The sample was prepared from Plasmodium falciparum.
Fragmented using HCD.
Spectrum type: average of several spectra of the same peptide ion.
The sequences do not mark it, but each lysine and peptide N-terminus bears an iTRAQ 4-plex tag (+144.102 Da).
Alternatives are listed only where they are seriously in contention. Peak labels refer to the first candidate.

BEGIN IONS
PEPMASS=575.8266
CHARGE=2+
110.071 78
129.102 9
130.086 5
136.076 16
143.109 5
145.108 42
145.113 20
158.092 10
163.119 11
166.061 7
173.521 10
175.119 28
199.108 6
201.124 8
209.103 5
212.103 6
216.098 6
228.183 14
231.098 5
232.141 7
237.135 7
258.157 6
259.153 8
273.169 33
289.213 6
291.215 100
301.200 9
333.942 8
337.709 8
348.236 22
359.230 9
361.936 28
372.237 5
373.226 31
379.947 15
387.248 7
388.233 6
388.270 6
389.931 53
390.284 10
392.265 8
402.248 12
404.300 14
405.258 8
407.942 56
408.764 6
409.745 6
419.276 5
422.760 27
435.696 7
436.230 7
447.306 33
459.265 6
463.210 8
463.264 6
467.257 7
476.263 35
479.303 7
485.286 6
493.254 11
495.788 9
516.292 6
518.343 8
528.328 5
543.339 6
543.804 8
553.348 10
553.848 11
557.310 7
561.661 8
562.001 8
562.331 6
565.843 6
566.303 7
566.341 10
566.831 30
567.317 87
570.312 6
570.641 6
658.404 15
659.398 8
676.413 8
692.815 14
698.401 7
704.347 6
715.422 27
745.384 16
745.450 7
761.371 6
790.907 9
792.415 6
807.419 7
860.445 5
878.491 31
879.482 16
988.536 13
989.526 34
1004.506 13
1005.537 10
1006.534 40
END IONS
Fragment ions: 291.215 y1 +K; 390.284 y2 +V; 447.306 y3 +G; 658.404 y5 +PN; 715.422 y6 +G; 878.491 y7 +Y; 273.169 b1 +Q; 436.230 b2 +Y; 493.254 b3 +G; 704.347 b5 +PN; 761.371 b6 +G; 860.445 b7 +V; 543.339 y4-18; 698.401 y6-17; 567.317 precursor-17^2; 136.076 Imm-Y; 145.108 intact tag; 659.398 y5 13C; 879.482 y7 13C
Match: QYGPNGVK, probability 99%
Calculated mass: 1149.6386 Da; Explained intensity: 31%; Backbone bonds with an ion: 6 of 7